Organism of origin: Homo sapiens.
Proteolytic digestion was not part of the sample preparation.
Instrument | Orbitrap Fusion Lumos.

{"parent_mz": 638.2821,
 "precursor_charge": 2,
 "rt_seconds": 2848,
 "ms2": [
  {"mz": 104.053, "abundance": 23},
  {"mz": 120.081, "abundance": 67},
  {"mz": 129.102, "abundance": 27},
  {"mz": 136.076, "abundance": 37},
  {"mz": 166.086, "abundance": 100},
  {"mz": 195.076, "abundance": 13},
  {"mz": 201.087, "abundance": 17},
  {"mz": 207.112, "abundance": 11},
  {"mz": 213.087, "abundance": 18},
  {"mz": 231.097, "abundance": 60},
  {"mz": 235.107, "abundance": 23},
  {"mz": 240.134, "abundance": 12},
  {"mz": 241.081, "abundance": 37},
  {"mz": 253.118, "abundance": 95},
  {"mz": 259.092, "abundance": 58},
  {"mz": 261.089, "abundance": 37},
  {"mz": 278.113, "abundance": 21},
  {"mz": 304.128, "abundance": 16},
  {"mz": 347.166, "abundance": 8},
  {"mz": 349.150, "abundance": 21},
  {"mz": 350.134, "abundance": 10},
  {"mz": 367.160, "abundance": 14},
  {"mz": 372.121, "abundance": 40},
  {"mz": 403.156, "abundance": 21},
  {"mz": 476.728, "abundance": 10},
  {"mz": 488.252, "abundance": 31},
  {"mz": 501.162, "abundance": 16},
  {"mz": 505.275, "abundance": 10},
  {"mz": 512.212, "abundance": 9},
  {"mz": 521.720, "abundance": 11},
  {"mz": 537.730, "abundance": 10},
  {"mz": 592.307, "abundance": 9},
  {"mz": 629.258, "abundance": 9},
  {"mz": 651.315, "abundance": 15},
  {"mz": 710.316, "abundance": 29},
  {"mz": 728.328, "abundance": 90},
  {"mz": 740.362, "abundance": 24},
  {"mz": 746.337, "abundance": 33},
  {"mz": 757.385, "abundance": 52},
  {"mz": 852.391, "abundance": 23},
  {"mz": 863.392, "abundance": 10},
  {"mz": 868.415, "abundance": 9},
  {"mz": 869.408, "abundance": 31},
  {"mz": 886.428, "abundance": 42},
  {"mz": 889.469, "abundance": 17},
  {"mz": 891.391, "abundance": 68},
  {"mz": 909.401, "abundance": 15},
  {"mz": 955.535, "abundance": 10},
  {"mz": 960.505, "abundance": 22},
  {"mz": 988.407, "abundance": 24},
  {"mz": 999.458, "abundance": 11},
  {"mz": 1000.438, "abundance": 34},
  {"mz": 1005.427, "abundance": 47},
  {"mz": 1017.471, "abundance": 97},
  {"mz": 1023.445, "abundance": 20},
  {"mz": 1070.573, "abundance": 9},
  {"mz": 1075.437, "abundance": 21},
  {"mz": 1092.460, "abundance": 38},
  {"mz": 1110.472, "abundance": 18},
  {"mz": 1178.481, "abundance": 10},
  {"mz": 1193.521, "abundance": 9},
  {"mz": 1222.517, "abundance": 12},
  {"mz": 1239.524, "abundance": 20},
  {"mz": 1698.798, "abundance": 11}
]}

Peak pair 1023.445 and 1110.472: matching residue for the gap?
The residue matching the gap of 87.027 is serine (S), residue mass 87.032.

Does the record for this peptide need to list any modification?
No, none.

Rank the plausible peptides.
{"EEMEKVYNSF": "almost certain, 99%"}

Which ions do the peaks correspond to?
Imm-M = 104.053; Imm-F = 120.081; Imm-Y = 136.076; y1 = 166.086; a2 = 231.097; y2-H2O = 235.107; b2-H2O = 241.081; y2 = 253.118; b2 = 259.092; internal-EM = 261.089; internal-YN = 278.113; y3-H2O = 349.150; y3-NH3 = 350.134; y3 = 367.160; b3-H2O = 372.121; internal-MEKV = 488.252; b4-H2O = 501.162; internal-KVYN = 505.275; y4-H2O = 512.212; b5-H2O = 629.258; b6-H2O = 728.328; y6-NH3 = 740.362; b6 = 746.337; y6 = 757.385; y7-H2O = 868.415; y7-NH3 = 869.408; y7 = 886.428; b7-H2O = 891.391; b7 = 909.401; y8-H2O = 999.458; y8-NH3 = 1000.438; b8-H2O = 1005.427; y8 = 1017.471; b8 = 1023.445; b9-H2O = 1092.460; b9 = 1110.472

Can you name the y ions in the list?
y1, y2, y3, y6, y7 and y8.